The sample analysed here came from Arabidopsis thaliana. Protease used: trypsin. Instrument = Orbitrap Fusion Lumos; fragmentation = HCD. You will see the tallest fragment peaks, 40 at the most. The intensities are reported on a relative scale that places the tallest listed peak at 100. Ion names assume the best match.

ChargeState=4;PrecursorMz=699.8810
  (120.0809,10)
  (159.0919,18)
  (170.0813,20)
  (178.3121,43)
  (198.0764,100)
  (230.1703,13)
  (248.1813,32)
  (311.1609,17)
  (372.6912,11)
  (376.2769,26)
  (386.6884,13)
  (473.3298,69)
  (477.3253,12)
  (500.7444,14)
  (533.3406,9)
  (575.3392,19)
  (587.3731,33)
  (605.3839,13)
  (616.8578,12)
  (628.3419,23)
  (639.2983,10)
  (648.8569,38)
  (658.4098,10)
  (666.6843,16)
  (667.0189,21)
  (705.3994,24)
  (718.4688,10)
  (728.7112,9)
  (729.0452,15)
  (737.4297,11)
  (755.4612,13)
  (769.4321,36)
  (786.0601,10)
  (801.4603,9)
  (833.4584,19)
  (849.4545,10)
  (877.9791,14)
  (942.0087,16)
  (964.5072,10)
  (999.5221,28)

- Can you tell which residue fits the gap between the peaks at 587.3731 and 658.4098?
  The gap equals 71.0367 and corresponds to alanine (A), which has a residue mass of 71.0371.

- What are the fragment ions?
  y1 +K[+229.1629] 376.2769, y2 +P 473.3298, y3 +N 587.3731, y4 +A 658.4098, y5 +P 755.4612, b6^2+ 575.3392, b7^2+ +M[+15.9949] 648.8569, b8^2+ +L 705.3994, b9^2+ +Q 769.4321, b10^2+ +Q 833.4584, b12^2+ +FD 964.5072, imm F 120.0809, whole tag 230.1703

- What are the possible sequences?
  [+229.1629]-K[+229.1629]TPNSYM[+15.9949]LQQFDNPANPK[+229.1629]
ID confidence: firm, 99%

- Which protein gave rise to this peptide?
  Cysteine synthase, chloroplastic/chromoplastic (OASB, P47999), residues 208 to 225.

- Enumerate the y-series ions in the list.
  y1, y2, y3, y4 and y5.